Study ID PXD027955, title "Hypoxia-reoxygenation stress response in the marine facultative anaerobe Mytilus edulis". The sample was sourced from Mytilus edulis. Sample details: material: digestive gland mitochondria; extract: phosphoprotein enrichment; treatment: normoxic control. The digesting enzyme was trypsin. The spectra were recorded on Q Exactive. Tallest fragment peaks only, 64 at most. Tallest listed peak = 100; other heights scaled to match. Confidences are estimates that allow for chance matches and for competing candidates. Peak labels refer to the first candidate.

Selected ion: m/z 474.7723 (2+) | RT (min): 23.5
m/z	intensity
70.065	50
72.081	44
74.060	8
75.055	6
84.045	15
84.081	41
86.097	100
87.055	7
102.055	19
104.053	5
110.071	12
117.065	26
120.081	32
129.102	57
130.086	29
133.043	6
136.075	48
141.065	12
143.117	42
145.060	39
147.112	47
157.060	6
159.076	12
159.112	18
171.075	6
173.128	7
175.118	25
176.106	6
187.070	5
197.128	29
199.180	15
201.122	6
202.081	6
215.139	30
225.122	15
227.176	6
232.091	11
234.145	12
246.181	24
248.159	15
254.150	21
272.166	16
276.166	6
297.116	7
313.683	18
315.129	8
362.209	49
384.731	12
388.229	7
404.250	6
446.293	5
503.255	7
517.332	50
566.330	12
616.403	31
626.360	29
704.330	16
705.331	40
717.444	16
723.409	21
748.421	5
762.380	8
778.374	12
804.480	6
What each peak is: y1-H2O+ (129.10), y5+ (517.33), y1+ (147.11), imm(V) (72.08), imm(K-NH3) (84.08), b2+ (145.06), y6+ (616.40), y1-NH3+ (130.09), a2+ (117.07), y2+ (246.18), y7+ (717.44), b3+ (232.09), b4-H2O+ (315.13), imm(T) (74.06), y8+ (804.48), y4+ (446.29)
Ranked matches: {"SGSTVATVVK": "secure, 99%"}
Modified residues: none
Monoisotopic mass: 947.5288 Da
Backbone bonds with an ion: 7 of 9
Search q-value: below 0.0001
Protein match: Oxysterol-binding protein (MEDL_33886, A0A8S3SNY9)
Taxon: Mytilus edulis
Measured neutral mass: 947.530 Da